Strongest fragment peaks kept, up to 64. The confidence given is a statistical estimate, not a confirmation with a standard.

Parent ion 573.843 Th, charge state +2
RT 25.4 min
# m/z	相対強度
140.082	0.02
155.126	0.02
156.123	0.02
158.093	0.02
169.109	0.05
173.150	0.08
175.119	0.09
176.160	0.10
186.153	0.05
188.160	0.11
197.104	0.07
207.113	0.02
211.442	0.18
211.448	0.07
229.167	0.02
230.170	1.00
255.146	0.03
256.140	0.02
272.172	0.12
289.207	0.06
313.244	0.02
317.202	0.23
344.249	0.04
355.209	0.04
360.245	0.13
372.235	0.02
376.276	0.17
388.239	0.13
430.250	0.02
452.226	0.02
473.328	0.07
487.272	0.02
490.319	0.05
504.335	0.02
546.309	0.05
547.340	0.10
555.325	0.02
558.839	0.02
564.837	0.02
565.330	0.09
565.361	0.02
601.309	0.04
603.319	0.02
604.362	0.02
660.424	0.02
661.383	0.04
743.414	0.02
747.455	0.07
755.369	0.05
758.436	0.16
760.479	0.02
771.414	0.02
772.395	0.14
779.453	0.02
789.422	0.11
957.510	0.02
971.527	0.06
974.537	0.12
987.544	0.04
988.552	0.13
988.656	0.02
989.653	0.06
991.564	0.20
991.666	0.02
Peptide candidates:
  RGSVSLGNK[TMT6plex], 0.90
  [TMT6plex]-SAPGGGNK[TMT6plex] as its M+1 isotope, 0.10
The evidence is split between these peptides.
Modifications: a TMT 6/10/11-plex tag on K9
Chemical formula: C45[13C]4H88N15[15N]O15
Monoisotopic mass: 1145.6720 Da
Matched intensity: 33%
Bond coverage: 5 of 8
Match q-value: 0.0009
Protein: Sorbitol dehydrogenase (Sord, Q64442)
Position in protein: 167-175
Taxon: Mus musculus
Residues the ladder does not order: R1-V4
Marked peaks (first sequence): 230.17 is whole tag, 376.28 is y1, 547.34 is y3, 565.33 is parent-NH3++, 747.46 is y5, 197.10 is b2-NH3, 490.32 is y2, 564.84 is parent-H2O++, 660.42 is y4, 743.41 is a8, 771.41 is b8

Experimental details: The sample was taken from Mus musculus. The sample: material: liver. Digested with trypsin. Which instrument? Q Exactive HF.